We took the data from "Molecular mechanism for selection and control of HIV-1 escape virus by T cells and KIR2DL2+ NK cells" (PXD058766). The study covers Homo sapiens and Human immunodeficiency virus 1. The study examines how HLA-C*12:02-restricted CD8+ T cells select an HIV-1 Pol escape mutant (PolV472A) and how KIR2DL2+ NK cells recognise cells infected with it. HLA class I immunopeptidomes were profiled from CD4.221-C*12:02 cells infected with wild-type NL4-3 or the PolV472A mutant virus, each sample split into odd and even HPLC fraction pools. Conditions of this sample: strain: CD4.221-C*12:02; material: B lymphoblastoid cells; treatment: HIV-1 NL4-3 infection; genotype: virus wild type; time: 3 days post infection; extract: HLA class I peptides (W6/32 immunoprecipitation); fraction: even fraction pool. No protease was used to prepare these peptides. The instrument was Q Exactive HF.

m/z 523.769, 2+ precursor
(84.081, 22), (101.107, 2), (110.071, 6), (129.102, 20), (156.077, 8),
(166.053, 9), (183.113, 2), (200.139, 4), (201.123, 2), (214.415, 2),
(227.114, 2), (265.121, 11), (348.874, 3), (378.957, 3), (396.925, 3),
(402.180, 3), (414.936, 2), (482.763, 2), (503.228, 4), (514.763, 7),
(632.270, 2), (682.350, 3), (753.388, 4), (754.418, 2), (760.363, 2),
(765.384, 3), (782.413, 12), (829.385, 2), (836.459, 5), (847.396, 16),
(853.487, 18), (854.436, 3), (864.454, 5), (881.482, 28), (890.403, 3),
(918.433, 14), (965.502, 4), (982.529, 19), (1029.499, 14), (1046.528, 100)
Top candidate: KASKETHVM[+15.9949] - 0.99
Modified residues: oxidation on M9; Theoretical neutral mass: 1045.5226 Da; Explained intensity: 74%; Taxon: Homo sapiens; Precursor neutral mass: 1045.523 Da
Explained peaks: y1 = 166.053 | y2 = 265.121 | y3 = 402.180 | y4 = 503.228 | y5 = 632.270 | y6 = 760.363 | y7 = 847.396 | y8 = 918.433 | b2 = 200.139 | b7 = 782.413 | b8 = 881.482 | y2-CH4SO = 201.123 | y7-H2O = 829.385 | y8-CH4SO = 854.436 | b2-NH3 = 183.113 | b7-NH3 = 765.384 | b8-NH3 = 864.454 | a1 = 101.107 | a7 = 754.418 | a8 = 853.487 | precursor-H2O^2+ = 514.763 | precursor = 1046.528 | immonium K-NH3 = 84.081 | immonium H = 110.071